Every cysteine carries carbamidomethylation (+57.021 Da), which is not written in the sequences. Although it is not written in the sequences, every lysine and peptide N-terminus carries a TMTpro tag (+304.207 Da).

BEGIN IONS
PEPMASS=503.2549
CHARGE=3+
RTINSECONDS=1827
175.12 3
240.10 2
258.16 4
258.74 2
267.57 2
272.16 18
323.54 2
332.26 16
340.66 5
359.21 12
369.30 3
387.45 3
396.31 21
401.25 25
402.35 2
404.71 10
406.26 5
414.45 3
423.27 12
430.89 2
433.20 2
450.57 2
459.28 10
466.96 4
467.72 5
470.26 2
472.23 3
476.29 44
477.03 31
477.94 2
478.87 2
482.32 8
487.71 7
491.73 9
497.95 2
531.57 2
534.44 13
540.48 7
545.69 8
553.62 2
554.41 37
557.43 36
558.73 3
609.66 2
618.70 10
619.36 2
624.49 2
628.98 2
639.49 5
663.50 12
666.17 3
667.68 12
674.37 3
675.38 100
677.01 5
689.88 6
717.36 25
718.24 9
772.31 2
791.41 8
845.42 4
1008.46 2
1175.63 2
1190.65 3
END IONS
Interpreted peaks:
mz,ion
175.12,y1 +R
272.16,y2 +P
401.25,y3 +E
557.43,y5 +GV
717.36,y6 +C
359.21,y6²⁺
845.42,y7 +Q
423.27,y7²⁺
487.71,y8²⁺ +E
406.26,b1 +T
534.44,b2 +Q
663.50,b3 +E
332.26,b3²⁺
791.41,b4 +Q
396.31,b4²⁺
476.29,b5²⁺ +C
1008.46,b6 +G
554.41,b7²⁺ +V
618.70,b8²⁺ +E
667.68,b9²⁺ +P
482.32,y4-H2O
478.87,y8-H2O²⁺
402.35,y3+i
718.24,y6+i
Ranking: {"TQEQCGVEPR": "99%"}
Modifications: only the fixed ones
Elemental formula: C55[13C]7H103N17[15N]2O22S
Theoretical neutral mass: 1506.7421 Da
Precursor mass error: +0.5 ppm
Intensity explained: 56%
Bonds covered: 9 of 9
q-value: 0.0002
From protein: Protein phosphatase 1 regulatory subunit 1A (Ppp1r1a, Q9ERT9)
Residues: 143-152
Precursor neutral mass: 1506.743 Da
Residues the ladder does not order: none

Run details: Origin (species): Mus musculus. Recorded for this sample: material: retina; mixed conditions: nine mouse strains at 4, 12 and 18 months, both sexes, plus pooled carrier channel. The digest was prepared with trypsin. Instrument: Orbitrap Eclipse, CID. Fragment masses are of low resolution, good to about 0.5 m/z.